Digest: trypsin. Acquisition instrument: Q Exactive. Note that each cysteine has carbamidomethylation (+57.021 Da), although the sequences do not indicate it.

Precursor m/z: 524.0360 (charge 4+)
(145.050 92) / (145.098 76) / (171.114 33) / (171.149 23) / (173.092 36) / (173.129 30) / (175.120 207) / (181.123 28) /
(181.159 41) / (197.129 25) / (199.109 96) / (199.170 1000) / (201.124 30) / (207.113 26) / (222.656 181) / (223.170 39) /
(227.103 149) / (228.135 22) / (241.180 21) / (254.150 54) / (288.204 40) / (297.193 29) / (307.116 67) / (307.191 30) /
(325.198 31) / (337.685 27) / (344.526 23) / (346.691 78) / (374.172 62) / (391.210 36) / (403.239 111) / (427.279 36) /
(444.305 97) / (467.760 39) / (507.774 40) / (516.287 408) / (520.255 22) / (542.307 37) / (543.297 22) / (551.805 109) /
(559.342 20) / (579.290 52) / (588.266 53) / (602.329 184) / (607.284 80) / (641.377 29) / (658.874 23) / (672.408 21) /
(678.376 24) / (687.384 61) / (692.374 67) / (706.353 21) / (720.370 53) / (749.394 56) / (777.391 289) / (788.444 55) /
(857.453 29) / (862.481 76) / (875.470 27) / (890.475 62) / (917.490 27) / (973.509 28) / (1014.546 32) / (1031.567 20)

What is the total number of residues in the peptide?
Residue count: 18.

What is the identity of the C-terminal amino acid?
R, arginine.

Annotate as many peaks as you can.
- 175.120: y1 +R
- 444.305: y3 +LR
- 222.656: y3^2+
- 403.239: y6^2+ +FVD
- 467.760: y7^2+ +E
- 1031.567: y8 +P
- 516.287: y8^2+
- 344.526: y8^3+
- 551.805: y9^2+ +A
- 602.329: y10^2+ +T
- 658.874: y11^2+ +L
- 687.384: y12^2+ +G
- 391.210: b3 +AYR
- 520.255: b4 +E
- 607.284: b5 +S
- 720.370: b6 +L
- 777.391: b7 +G
- 890.475: b8 +L
- 427.279: y3-NH3
- 542.307: y4-NH3
- 641.377: y5-NH3
- 788.444: y6-NH3
- 917.490: y7-NH3
- 1014.546: y8-NH3
- 507.774: y8-NH3^2+
- 543.297: y9-NH3^2+
- 678.376: y12-H2O^2+
- 973.509: b9-H2O
- 207.113: a2
- 579.290: a5
- 692.374: a6
- 749.394: a7
- 862.481: a8
- 145.098: internal TA-CO
- 171.114: internal LG
- 173.092: internal TA
- 173.129: internal SL-CO
- 199.109: internal PE-CO
- 201.124: internal SL
- 227.103: internal PE
- 374.172: internal PEF
- 588.266: internal PEFVD

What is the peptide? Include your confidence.
AYRESLGLTAPEFVDLRR (0.99)

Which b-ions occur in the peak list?
b3, b4, b5, b6, b7 and b8.